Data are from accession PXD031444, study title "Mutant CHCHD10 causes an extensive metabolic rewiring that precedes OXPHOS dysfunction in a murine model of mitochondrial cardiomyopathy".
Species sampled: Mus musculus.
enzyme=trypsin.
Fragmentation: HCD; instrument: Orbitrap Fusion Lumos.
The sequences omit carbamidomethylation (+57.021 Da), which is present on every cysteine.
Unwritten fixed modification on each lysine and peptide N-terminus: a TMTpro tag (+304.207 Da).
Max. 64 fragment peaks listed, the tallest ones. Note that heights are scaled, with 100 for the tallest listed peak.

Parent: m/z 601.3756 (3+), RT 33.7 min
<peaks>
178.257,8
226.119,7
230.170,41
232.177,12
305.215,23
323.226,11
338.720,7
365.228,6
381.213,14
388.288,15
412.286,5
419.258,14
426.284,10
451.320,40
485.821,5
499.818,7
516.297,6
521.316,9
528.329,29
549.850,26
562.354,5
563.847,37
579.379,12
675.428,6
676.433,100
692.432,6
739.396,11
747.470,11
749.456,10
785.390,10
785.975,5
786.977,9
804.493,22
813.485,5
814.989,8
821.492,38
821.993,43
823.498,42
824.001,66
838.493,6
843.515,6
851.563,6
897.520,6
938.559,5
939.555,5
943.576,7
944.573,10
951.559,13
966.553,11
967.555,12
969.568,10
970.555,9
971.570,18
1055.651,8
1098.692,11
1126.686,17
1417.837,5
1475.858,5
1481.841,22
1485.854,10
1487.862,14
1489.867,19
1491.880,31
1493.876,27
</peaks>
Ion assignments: y1 +K (451.320); y2 +Q (579.379); y3 +P (676.433); y3++ (338.720); y4 +A (747.470); y5 +G (804.493); y6 +F (951.559); y7++ +K (692.432); b1 +N (419.258); b2 +K (851.563); b2++ (426.284); b3++ +F (499.818); b4 +G (1055.651); b4++ (528.329); b5 +A (1126.686); b5++ (563.847); y2-NH3 (562.354); a5 (1098.692); internal GAP (226.119); intact tag (305.215)
Match: NKFGAPQK
P(correct): 99%
Formula: C64[13C]21H139N15[15N]6O20
Intensity explained: 37%
Backbone bonds with an ion: 7 of 7
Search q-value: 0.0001
From protein: Trifunctional enzyme subunit alpha, mitochondrial (Hadha, Q8BMS1)
Protein positions: 352-359
Taxon: Mus musculus
Measured neutral mass: 1801.105 Da
Order taken from the database: none